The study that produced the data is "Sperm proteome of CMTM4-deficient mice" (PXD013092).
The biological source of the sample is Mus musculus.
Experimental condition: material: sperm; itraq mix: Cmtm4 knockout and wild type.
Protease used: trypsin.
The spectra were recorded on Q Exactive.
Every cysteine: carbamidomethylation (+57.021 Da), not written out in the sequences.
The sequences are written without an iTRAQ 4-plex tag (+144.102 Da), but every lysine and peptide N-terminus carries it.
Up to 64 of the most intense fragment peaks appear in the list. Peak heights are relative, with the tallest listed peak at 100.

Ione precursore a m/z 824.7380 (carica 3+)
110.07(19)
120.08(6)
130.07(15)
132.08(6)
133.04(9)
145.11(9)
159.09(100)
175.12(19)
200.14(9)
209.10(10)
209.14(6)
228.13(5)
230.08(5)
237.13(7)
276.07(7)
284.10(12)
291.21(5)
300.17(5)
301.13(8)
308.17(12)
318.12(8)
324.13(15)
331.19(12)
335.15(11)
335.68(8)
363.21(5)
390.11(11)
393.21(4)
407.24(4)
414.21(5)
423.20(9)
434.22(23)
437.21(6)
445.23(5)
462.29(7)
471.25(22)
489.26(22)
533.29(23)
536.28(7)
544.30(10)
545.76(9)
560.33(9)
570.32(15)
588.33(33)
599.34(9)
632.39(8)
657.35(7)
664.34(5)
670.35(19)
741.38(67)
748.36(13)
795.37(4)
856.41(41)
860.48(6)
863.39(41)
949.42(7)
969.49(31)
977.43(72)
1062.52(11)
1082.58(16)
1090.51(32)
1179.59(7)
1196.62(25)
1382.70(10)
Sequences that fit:
1. WGTVCDNLWNLLDAHVVCR (confidence 0.99)
Mods: only the fixed ones | Calculated mass: 2471.1960 Da | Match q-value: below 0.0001 | Protein's organism: Mus musculus
Marked peaks: y1 at 175.12; y2 at 335.15; y3 at 434.22; y4 at 533.29; y5 at 670.35; y5++ at 335.68; y6 at 741.38; y7 at 856.41; y8 at 969.49; y9 at 1082.58; y10 at 1196.62; y11 at 1382.70; b1 at 331.19; b3 at 489.26; b4 at 588.33; b5 at 748.36; b6 at 863.39; b7 at 977.43; b8 at 1090.51; y2-NH3 at 318.12; y10-NH3 at 1179.59; y18-H2O++ at 1062.52; b3-H2O at 471.25; b4-H2O at 570.32; a4 at 560.33; int(NL-CO) at 200.14; int(AH) at 209.10; int(HV-CO) at 209.14; int(NL) at 228.13; int(DN) at 230.08; int(HV) at 237.13; int(CD) at 276.07; int(LW) at 300.17; int(WN) at 301.13; int(AHV) at 308.17; int(DAH) at 324.13; int(CDN) at 390.11; int(AHVV) at 407.24; int(NLW) at 414.21; int(DAHV) at 423.20; int(LDAH) at 437.21; imm. H at 110.07; imm. C(cam) at 133.04; imm. W at 159.09; whole tag at 145.11